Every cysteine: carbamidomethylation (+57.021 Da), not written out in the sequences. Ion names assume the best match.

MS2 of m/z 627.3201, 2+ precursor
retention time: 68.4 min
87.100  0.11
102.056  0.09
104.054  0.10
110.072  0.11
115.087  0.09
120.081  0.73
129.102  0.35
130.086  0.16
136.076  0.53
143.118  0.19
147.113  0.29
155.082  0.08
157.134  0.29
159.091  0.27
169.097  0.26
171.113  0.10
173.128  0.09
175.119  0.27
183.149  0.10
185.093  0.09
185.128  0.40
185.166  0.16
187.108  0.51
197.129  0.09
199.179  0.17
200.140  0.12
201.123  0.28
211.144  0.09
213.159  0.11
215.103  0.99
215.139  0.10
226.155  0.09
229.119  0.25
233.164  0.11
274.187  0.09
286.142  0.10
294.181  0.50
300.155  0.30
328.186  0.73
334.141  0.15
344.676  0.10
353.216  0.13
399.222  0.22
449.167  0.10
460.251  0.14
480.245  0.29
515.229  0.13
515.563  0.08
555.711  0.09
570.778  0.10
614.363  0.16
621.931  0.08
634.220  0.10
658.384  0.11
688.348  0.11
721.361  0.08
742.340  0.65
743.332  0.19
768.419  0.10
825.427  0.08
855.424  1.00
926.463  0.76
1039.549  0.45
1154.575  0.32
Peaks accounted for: 147.113 y1, 294.181 y2, 480.245 y4, 742.340 y6, 855.424 y7, 926.463 y8, 1039.549 y9, 1154.575 y10, 215.103 b2, 328.186 b3, 399.222 b4, 129.102 y1-H2O, 130.086 y1-NH3, 187.108 a2, 157.134 int(LA-CO), 185.128 int(LA), 201.123 int(DL-CO), 229.119 int(DL), 300.155 int(DLA), 334.141 int(FGE), 449.167 int(DFGE), 102.056 E immonium, 120.081 F immonium
Matches:
1. VDLALDFGEFK (90%)
Chemical formula: C59H88N12O18; Monoisotopic mass: 1252.6340 Da; Precursor error: -6.6 ppm; Matched intensity: 64%; Backbone bonds with an ion: 8 of 10; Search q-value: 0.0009; Source protein: Uncharacterized protein (PSYICH_LOCUS12637, A0A9P0GKC2); Species: Psylliodes chrysocephalus; Observed mass: 1252.626 Da; Order not shown by the fragments: D6-F7, G8-E9

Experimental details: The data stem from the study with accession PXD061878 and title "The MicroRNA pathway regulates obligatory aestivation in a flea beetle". The sample was prepared from Psylliodes chrysocephalus. Conditions of this sample: material: whole body, adult females (pool of 4). Protease for the digest: trypsin. Tandem mass spectra were obtained on Q Exactive by means of HCD fragmentation.